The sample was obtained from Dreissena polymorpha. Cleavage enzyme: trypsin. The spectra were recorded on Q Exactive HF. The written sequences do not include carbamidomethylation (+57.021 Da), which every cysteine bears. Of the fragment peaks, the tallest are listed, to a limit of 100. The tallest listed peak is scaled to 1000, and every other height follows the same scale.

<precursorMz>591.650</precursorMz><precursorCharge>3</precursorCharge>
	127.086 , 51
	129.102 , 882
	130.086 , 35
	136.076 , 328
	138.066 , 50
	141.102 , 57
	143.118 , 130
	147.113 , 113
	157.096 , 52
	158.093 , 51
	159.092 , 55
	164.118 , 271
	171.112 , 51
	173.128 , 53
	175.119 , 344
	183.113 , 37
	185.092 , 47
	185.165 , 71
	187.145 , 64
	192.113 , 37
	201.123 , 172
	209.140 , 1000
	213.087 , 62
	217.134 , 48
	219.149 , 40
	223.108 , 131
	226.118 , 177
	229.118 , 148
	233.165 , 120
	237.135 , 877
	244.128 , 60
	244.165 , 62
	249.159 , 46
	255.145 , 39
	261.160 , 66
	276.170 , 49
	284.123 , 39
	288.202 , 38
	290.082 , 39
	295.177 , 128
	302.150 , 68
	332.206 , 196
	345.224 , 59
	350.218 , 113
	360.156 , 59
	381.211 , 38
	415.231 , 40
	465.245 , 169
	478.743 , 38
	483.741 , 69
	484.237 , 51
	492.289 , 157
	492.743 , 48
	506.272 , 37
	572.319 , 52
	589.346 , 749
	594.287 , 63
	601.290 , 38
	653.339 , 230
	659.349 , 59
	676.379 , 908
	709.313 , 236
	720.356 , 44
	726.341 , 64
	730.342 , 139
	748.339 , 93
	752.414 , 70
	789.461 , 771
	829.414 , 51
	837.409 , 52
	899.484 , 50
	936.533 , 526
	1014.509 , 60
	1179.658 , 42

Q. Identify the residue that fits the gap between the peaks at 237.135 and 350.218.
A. It works out to 113.083, which fits leucine or isoleucine (L/I) (residue mass 113.084).

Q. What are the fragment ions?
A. GL-CO internal 143.118 | SP-CO internal 157.096 | y1-NH3+ 158.093 | GL internal 171.112 | LS-CO internal 173.128 | y1+ 175.119 | LS-H2O internal 183.113 | SP internal 185.092 | LS internal 201.123 | a2+ 209.140 | LD internal 229.118 | FL-CO internal 233.165 | b2+ 237.135 | DK internal 244.128 | FL internal 261.160 | KF internal 276.170 | y2+ 288.202 | y5++ 295.177 | PFG internal 302.150 | b3-H2O+ 332.206 | y3+ 345.224 | b3+ 350.218 | PFGL internal 415.231 | b4+ 465.245 | b8-H2O++ 483.741 | y4+ 492.289 | b8++ 492.743 | y5-NH3+ 572.319 | y5+ 589.346 | b5+ 594.287 | y6-NH3+ 659.349 | y6+ 676.379 | b6+ 709.313 | y7+ 789.461 | b7+ 837.409 | y8+ 936.533 | y10+ 1179.658

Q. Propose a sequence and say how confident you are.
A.
1. HVLDEDKFLSPFGLR - confident
Looks chimeric with: APDFVFYAPR [z=2] - b3+ 284.123 | y4+ 506.272 | y5+ 653.339 | y6+ 752.414 | y8+ 1014.509